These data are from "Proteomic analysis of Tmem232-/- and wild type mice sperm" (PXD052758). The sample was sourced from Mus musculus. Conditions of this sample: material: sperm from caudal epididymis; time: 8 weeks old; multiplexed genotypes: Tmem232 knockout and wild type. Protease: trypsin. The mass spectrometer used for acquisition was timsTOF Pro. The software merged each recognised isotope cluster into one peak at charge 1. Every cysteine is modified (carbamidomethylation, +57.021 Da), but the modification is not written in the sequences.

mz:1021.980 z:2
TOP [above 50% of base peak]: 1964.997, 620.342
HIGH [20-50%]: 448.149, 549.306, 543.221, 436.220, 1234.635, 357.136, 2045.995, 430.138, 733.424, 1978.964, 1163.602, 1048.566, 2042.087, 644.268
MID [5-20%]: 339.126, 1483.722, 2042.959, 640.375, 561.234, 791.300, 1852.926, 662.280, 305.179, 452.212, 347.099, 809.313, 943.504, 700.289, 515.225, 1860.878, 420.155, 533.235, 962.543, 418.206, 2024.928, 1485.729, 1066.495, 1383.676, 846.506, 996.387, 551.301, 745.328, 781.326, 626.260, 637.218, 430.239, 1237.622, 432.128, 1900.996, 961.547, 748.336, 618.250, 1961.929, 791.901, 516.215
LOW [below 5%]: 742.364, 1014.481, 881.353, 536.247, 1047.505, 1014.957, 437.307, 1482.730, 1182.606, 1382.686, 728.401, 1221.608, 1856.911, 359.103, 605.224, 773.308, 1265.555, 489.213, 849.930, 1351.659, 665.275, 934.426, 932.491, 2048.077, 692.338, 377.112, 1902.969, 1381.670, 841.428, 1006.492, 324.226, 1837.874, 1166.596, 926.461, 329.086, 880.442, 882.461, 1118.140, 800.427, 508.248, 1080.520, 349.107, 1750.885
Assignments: y3 +TGK = 305.18; y4 +M = 436.22; y5 +L = 549.31; y6 +A = 620.34; y7 +L = 733.42; y8 +L = 846.51; y9 +D = 961.55; y10 +S = 1048.57; y11 +D = 1163.60; y12 +A = 1234.64; y13 +M(ox) = 1381.67; y14 +T = 1482.73; y17 +CTI = 1856.91; b3 +ADC = 347.10; b4 +T = 448.15; b5 +I = 561.23; b6 +T = 662.28; b7 +M(ox) = 809.31; y4-H2O = 418.21; b3-H2O = 329.09; b4-H2O = 430.14; b5-H2O = 543.22; b6-H2O = 644.27; b7-H2O = 791.30; a4 = 420.16; a5 = 533.24; internal-DCT-H2O = 359.10; internal-DCT = 377.11
Potential peptides:
- ADCTITM(ox)ADSDLLALMTGK 99%
Elemental formula: C83H143N21O32S3; Calculated mass: 2041.9370 Da; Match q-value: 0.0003; From protein: Sterol carrier protein 2 (Scp2, P32020); Precursor neutral mass: 2041.945 Da; Stretches of unproven order: A1-D2, T17-K19